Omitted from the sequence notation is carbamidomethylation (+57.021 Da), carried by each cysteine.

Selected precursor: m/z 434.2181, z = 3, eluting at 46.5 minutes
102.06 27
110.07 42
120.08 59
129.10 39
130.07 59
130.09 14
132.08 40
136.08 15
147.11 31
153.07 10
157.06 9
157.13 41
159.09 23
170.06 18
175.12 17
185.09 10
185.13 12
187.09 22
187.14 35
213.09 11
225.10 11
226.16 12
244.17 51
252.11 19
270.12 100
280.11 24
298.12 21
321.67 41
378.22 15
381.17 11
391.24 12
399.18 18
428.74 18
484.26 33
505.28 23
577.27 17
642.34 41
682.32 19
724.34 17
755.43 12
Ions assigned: a(1) at 102.06 | imm. H at 110.07 | imm. F at 120.08 | y(1)-H2O at 129.10 | y(1)-NH3 at 130.09 | y(1) at 147.11 | imm. W at 159.09 | y(2)-H2O at 226.16 | y(2) at 244.17 | int(HN) at 252.11 | b(2)-H2O at 298.12 | y(5)^2 at 321.67 | y(6)^2 at 378.22 | y(3) at 391.24 | int(HNF) at 399.18 | y(7)^2 at 428.74 | y(8)-H2O^2 at 484.26 | y(4) at 505.28 | y(5) at 642.34 | y(6) at 755.43
Rank 1: EWETLHNFPK (very strong)
Theoretical neutral mass: 1299.6248 Da
Bond coverage: 7 of 9
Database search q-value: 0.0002
Precursor neutral mass: 1299.632 Da
Residues whose order the peaks leave open: E1-E3

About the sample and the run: The study covers Mus musculus and Rattus norvegicus. The digest was prepared with trypsin. The fragmentation method was HCD.